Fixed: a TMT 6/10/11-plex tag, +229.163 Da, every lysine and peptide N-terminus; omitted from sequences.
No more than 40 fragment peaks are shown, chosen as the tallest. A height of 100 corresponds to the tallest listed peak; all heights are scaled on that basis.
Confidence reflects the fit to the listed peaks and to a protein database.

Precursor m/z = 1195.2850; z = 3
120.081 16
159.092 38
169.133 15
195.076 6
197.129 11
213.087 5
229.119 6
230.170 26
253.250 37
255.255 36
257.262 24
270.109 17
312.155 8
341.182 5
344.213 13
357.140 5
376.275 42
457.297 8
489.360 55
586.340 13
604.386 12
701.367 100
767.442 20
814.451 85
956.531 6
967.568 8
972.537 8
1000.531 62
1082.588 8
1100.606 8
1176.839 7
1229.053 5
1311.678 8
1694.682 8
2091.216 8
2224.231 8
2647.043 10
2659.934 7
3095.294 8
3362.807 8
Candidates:
#1 NLEDLWVETFPVGTEWDQLDSLYDIK, probable, 90%
Mass error: +4.3 ppm
Explained intensity: 71%
Cleavages seen: 12 of 25
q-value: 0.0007
From protein: Variant 2, Protein HEAT INTOLERANT 4 (KIW84_071397, A0A9D4ZTM2)
Location: 64-89
Protein's organism: Pisum sativum
Order not fixed by the main ion series: V7-L19, S21-L22
Ions assigned: [(701.367, "b4"), (814.451, "b5"), (1000.531, "b6"), (489.360, "y2"), (376.275, "y1"), (159.092, "immonium W"), (230.170, "whole tag"), (767.442, "y4"), (120.081, "immonium F"), (169.133, "int PV-CO"), (344.213, "b1"), (586.340, "b3"), (604.386, "y3"), (197.129, "int PV"), (1311.678, "b9-H2O"), (1082.588, "y7"), (457.297, "b2"), (967.568, "y6"), (972.537, "a6"), (229.119, "int DL")]

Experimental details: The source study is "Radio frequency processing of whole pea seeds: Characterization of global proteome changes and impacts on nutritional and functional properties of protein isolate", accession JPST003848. Source species: Lathyrus oleraceus subsp. oleraceus. Experimental condition: material: seed protein isolate. Protein digestion was performed with trypsin. Measurements were performed with Q Exactive as the instrument.